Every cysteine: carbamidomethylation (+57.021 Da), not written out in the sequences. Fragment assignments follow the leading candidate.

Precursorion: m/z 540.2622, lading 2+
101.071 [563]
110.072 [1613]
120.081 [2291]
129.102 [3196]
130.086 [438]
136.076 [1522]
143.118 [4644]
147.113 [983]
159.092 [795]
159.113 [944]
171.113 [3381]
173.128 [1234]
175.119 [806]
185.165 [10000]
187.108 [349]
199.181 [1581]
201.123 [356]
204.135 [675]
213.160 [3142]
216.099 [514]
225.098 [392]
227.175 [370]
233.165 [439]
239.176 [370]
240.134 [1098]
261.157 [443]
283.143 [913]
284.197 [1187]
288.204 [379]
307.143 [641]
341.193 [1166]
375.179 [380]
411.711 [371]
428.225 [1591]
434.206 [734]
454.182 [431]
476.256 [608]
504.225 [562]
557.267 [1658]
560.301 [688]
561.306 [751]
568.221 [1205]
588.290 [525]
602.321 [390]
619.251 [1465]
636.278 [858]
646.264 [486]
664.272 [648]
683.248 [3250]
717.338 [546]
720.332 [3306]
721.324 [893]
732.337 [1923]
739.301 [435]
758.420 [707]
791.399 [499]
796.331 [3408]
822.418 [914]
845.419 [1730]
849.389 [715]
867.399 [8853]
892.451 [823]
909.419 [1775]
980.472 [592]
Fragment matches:
143.118  a2
796.331  y6
171.113  b2
683.248  y5
129.102  y1-H2O
732.337  y6-CH4SO
909.419  y7
845.419  y7-CH4SO
619.251  y5-CH4SO
568.221  y4
284.197  b3
147.113  y1
307.143  y2
504.225  y4-CH4SO
130.086  y1-NH3
454.182  y3
Top candidate: AVIIDNM[+15.9949]CK
Reliability: near certain
Modifications: oxidation on M7
Calculated monoisotopic mass: 1078.5151 Da
Mass error: -4.9 ppm
Intensity explained: 34%
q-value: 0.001
Observed mass: 1078.510 Da
Specificity: one end was not made by the enzyme
Order not fixed by the main ion series: A1-V2

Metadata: The peptides come from proteins digested with trypsin. Ion dissociation was performed by HCD.